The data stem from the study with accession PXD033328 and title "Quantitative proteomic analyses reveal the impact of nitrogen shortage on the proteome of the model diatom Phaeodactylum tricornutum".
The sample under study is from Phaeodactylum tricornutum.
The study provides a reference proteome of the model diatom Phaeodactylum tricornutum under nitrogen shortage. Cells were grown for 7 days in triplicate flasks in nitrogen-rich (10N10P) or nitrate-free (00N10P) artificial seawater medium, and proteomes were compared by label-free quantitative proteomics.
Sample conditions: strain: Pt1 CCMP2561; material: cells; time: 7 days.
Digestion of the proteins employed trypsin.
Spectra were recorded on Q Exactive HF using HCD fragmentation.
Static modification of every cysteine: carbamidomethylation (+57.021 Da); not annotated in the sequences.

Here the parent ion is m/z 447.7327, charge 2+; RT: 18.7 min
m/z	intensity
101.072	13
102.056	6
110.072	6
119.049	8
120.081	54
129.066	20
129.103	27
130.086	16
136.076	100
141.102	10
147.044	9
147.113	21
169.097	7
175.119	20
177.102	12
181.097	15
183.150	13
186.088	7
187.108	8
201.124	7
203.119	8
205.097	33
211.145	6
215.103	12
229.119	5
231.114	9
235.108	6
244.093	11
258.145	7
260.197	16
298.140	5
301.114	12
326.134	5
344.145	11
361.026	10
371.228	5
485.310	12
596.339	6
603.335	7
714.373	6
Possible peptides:
- YQDVEIK (95%)
Molecular formula: C40H63N9O14
Calculated mass: 893.4494 Da
Share of listed intensity explained: 41%
Cleavages seen: 3 of 6
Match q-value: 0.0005
From protein: Chlorophyll a-b binding protein, chloroplastic (PTTT1_LOCUS40179, A0A8J9X6J9)
Position in protein: 86-92
Species: Phaeodactylum tricornutum
Precursor neutral mass: 893.451 Da
What each peak is:
immonium Q: 101.072
immonium E: 102.056
y1-H2O: 129.103
y1-NH3: 130.086
immonium Y: 136.076
y1: 147.113
y2: 260.197
internal DVE-H2O: 326.134
internal DVE: 344.145
y3-H2O: 371.228
y5: 603.335
y6-NH3: 714.373